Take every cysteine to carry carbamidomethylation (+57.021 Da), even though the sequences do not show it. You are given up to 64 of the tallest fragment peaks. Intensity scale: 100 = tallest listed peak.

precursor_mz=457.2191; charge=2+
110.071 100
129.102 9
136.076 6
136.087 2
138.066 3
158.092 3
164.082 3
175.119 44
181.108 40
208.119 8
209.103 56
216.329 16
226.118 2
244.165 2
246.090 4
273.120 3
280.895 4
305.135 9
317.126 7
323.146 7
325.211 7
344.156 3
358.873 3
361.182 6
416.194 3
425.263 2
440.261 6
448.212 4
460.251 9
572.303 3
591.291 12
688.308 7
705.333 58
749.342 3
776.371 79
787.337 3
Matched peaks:
175.119 → y1 +R
361.182 → y3 +AD
460.251 → y4 +V
591.291 → y5 +M
705.333 → y6 +N
776.371 → y7 +A
209.103 → b2 +HA
323.146 → b3 +N
158.092 → y1-17
273.120 → y2-17
344.156 → y3-17
688.308 → y6-17
305.135 → b3-18
181.108 → a2
448.212 → p-18(2+)
246.090 → int NM
317.126 → int ANM
416.194 → int ANMV
110.071 → imm H
Potential peptides:
- HANMVADR (0.99)
Formula: C36H60N14O12S
Monoisotopic mass: 912.4236 Da
Measured neutral mass: 912.424 Da
Order not shown by the fragments: A6-D7

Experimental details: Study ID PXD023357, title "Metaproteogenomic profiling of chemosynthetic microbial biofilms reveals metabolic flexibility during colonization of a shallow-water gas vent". Sample conditions: organism: microbial mat metagenome (Epsilon- and Gammaproteobacteria); material: filamentous microbial biofilm; setting: shallow-water marine gas vent, about 3 m depth; extract: total protein, Laemmli buffer and urea, in-gel trypsin digest; method: label-free nanoLC-MS/MS, C18, Q Exactive HF, data-dependent acquisition. Cleaved with trypsin.